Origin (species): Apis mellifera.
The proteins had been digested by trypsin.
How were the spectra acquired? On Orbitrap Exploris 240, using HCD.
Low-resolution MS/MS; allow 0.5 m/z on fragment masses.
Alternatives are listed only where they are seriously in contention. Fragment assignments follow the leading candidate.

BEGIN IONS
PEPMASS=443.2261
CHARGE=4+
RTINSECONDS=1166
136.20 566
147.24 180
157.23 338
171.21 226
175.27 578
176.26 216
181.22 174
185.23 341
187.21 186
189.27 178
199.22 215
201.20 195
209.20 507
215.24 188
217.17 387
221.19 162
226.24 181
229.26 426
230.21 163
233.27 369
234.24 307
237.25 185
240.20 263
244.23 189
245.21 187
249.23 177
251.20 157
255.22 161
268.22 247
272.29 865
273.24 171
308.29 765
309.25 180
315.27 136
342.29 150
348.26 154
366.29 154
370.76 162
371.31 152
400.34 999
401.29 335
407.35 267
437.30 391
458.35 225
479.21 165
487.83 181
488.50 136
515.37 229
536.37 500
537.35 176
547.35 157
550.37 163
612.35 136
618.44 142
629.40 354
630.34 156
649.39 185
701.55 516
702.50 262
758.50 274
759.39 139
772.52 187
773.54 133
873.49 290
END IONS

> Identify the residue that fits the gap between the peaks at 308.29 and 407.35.
With a residue mass of 99.07, valine (V) matches the gap of 99.06.

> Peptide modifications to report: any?
No modification to report.

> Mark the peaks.
y1 +R (175.27), y2 +P (272.29), y3 +K (400.34), y4 +D (515.37), y5 +N (629.40), y5 2+ (315.27), y6 +E (758.50), y7 +D (873.49), y7 2+ (437.30), y8 2+ +T (487.83), b2 +VA (171.21), b3 +H (308.29), b4 +V (407.35), b5 +E (536.37), b6 +L (649.39), y1-H2O (157.23), y2-NH3 (255.22), y5-NH3 (612.35), y3 13C (401.29), b5 13C (537.35), y5 13C (630.34), y6 13C (759.39)

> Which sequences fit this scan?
{"VAHVELFTDENDKPR": 0.99}